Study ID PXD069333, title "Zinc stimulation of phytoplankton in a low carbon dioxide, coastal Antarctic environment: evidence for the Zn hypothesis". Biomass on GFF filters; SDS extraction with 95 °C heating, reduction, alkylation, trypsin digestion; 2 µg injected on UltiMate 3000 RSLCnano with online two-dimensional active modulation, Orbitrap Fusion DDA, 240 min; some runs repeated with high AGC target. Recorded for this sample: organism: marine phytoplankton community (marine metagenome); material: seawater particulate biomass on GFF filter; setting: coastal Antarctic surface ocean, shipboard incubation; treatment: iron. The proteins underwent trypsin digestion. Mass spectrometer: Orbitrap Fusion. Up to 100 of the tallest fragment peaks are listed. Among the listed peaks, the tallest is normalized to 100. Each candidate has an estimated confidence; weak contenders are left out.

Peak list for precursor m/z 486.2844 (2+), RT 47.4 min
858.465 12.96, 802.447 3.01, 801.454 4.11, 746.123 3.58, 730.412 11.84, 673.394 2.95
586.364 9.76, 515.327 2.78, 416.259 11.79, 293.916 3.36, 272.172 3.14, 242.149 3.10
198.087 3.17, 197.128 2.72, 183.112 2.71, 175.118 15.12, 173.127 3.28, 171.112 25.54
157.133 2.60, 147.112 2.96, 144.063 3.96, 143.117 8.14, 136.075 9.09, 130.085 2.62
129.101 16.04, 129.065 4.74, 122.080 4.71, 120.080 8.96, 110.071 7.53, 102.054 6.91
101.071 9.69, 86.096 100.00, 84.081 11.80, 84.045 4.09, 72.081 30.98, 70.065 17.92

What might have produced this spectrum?
- LGAGSAVAVAR	0.99

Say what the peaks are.
175.118 is y1, 416.259 is y4, 515.327 is y5, 586.364 is y6, 673.394 is y7, 730.412 is y8, 801.454 is y9, 171.112 is b2, 242.149 is b3, 143.117 is a2, 101.071 is internal-GA-CO, 129.065 is internal-GA, 72.081 is immonium V, 86.096 is immonium L/I

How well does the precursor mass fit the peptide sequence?
Calc. m/z 486.2853, error -1.8 ppm.

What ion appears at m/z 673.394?
m/z 673.394 is y7: the last 7 residues (SAVAVAR), charge 1+.

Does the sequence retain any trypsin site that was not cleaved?
None.

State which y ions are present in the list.
y1, y4, y5, y6, y7, y8 and y9.